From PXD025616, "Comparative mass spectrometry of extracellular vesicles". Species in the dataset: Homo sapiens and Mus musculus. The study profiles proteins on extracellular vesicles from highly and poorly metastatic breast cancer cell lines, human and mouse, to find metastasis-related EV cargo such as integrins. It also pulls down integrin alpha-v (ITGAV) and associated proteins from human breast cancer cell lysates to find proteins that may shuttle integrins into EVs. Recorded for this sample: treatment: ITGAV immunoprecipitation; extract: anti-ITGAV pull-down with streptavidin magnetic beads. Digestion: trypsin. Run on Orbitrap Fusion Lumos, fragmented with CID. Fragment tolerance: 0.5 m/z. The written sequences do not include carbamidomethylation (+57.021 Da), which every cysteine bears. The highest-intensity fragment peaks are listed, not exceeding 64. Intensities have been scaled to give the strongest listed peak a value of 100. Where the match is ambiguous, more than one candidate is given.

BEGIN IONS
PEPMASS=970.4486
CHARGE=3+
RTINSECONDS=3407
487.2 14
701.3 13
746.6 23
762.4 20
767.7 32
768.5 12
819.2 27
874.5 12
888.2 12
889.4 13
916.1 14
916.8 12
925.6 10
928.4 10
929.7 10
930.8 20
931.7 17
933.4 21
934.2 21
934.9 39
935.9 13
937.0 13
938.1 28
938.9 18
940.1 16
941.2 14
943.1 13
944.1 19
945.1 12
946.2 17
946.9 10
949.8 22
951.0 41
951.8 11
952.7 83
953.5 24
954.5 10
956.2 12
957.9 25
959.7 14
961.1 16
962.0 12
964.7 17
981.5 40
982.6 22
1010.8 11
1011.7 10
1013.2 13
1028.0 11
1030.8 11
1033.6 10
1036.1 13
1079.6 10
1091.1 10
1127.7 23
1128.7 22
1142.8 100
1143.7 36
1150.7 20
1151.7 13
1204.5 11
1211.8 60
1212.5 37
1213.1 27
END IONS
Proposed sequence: MGQAVPAPTGAPPGGQPDYSAAWAEYYR isolated at M+1
Reliability: 0.30
Lower-ranked matches: other (confidence 0.70)
Fragment ions: 701.3 y5 | 916.1 y16^2+ | 1127.7 y21^2+ | 1211.8 y23^2+ | 487.2 b5 | 981.5 b11 | 982.6 b11 13C